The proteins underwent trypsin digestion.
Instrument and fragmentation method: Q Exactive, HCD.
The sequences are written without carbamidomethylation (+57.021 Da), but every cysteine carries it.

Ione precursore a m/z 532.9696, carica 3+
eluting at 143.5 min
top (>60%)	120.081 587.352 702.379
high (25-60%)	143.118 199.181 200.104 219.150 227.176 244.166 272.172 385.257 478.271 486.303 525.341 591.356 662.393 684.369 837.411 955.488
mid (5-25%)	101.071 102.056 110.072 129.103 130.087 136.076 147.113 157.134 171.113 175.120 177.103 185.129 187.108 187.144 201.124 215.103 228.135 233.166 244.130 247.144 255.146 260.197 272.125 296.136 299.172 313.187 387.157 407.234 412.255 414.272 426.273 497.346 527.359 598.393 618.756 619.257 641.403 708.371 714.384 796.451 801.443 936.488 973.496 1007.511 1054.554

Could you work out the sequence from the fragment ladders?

Precursor at m/z 532.9696 and 3+, hence neutral mass 1595.887 Da.

y series | from C-terminus | start H2O + H+ (19.018):
y1 175.120: +156.102 = R
y2 272.172: +97.052 = P
y3 385.257: +113.085 = L/I
y4 486.303: +101.046 = T
y5 587.352: +101.049 = T
y6 702.379: +115.027 = D
y7 801.443: +99.064 = V
y9 973.496: +172.053 = possibly D + G (order not shown)
Delta (MH+ - last y): 623.40 = a stretch that the mass alone does not identify

b ladder (N-terminus first), start = proton (1.007):
b2 227.176: +226.169 = possibly L/I + L/I
b4 426.273: +199.097 = possibly A + Q (order not shown)
b5 525.341: +99.068 = V
b? 796.451: +271.110 = possibly D + R (order not shown)

From b 525.341, y 973.496 and the neutral mass: 99.06 = V

The steps fix [226.169][199.097]VV[172.053]VDTTLPR, where a mass stands for residues that they leave open. L is written for L/I.

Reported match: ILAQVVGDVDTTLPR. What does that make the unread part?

226.169 = IL (calculated 226.168)
199.097 = AQ (calculated 199.096)
172.053 = GD (calculated 172.048)
Peptide mass: 1595.888 Da (calculated).

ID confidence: 99%
Fragment ions: Imm-Q = 101.07; y1 = 175.12; a2 = 199.18; b2 = 227.18; y2-NH3 = 255.15; internal-VGD = 272.13; y2 = 272.17; internal-AQV = 299.17; internal-LAQ = 313.19; y3 = 385.26; internal-LAQV = 412.26; b4 = 426.27; y4 = 486.30; a5 = 497.35; b5 = 525.34; y5 = 587.35; y6-H2O = 684.37; y6 = 702.38; b8 = 796.45; y7 = 801.44; y9-H2O = 955.49; y9 = 973.50; y10-H2O = 1054.55